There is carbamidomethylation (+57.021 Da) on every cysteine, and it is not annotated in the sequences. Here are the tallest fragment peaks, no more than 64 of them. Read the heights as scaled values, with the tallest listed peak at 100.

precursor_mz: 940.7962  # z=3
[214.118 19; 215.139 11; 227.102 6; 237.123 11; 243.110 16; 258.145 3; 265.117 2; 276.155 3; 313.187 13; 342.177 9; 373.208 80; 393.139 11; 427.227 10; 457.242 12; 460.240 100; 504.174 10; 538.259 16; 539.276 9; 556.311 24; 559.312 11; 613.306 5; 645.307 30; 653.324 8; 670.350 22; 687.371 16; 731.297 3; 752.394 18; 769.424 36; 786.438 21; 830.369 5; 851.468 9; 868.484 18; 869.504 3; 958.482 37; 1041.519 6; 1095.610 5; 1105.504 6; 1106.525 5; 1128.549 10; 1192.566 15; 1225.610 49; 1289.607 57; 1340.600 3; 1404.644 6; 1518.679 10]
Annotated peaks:
* 214.12 = internal NV
* 215.14 = b2
* 227.10 = internal PE
* 237.12 = internal TY-CO
* 243.11 = internal QN
* 258.15 = y2-H2O
* 265.12 = internal TY
* 276.16 = y2
* 313.19 = internal VNV
* 342.18 = internal QNV
* 373.21 = y3
* 393.14 = internal YND
* 457.24 = b4
* 460.24 = y4
* 504.17 = internal PSM(ox)GD
* 539.28 = b5-NH3
* 556.31 = b5
* 559.31 = y5
* 613.31 = y12-CH4SO++
* 645.31 = y12++
* 653.32 = b6-NH3
* 670.35 = b6
* 687.37 = y6
* 752.39 = b7-NH3
* 769.42 = b7
* 786.44 = y7
* 851.47 = b8-NH3
* 868.48 = b8
* 958.48 = y9
* 1041.52 = y10-CH4SO
* 1105.50 = y10
* 1128.55 = y11-CH4SO
* 1192.57 = y11
* 1225.61 = y12-CH4SO
* 1289.61 = y12
* 1404.64 = y13
* 1518.68 = y14
Call: TLQNVNVVVATYNDPSM(ox)GDVQVSPEK - 0.99
Chemical formula: C120H194N32O44S | Precursor mass error: +0.7 ppm | Bond coverage: 18 of 25 | Source protein: Elongation factor 2 (LMXM_36_0180, E9ASD6) | Location: 179-204 | Protein's organism: Leishmania mexicana

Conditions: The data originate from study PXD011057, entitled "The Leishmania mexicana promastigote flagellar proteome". The sample is from Leishmania mexicana MHOM/GT/2001/U1103. Sample details: run type: fraction series; time: promastigote stage; material: deflagellated cell bodies; extract: detergent-soluble (1% octylglucoside supernatant); fraction: gel slice 3. The proteins had been digested by trypsin. The experiment used Q Exactive as its mass spectrometer.